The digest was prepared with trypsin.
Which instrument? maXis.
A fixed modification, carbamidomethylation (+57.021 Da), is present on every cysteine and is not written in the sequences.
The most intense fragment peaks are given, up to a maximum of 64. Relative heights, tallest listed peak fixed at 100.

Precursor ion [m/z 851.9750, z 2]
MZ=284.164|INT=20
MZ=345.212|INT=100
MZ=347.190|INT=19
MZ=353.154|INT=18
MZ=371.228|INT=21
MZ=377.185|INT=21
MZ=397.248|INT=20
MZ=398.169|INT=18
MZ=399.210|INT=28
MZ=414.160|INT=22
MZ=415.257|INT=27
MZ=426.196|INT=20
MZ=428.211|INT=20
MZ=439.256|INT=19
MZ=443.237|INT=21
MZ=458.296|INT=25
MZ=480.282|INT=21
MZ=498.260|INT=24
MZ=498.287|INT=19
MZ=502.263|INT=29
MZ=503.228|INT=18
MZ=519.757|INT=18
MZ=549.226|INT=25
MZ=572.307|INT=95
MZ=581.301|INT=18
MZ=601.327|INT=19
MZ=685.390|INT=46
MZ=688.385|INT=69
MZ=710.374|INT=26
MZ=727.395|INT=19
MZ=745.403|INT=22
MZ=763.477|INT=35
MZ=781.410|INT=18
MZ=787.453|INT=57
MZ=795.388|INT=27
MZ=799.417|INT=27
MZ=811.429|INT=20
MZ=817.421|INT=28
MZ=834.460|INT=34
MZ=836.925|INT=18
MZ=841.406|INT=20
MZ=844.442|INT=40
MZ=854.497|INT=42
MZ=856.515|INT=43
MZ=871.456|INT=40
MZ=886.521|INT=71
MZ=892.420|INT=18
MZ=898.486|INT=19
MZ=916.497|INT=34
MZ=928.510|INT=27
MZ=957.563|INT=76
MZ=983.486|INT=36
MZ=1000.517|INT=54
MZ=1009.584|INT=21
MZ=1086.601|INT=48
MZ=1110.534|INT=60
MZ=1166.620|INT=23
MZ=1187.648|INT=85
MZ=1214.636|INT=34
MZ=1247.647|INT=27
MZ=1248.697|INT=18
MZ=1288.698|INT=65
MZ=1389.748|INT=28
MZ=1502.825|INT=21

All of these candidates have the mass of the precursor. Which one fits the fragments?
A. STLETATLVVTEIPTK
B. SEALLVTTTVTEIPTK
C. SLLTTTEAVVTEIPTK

C (SLLTTTEAVVTEIPTK).

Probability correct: 99%
Peaks accounted for: {"y3": 345.212, "y11": 1187.648, "y9": 957.563, "y8": 886.521, "y6": 688.385, "y12": 1288.698, "y7": 787.453, "y10": 1086.601, "b9": 916.497, "y13": 1389.748, "b8": 817.421, "b8-18": 799.417, "b4": 415.257, "y4": 458.296, "internal AVVT": 371.228, "y14": 1502.825, "b4-18": 397.248, "b5-18": 498.287, "b9-18": 898.486}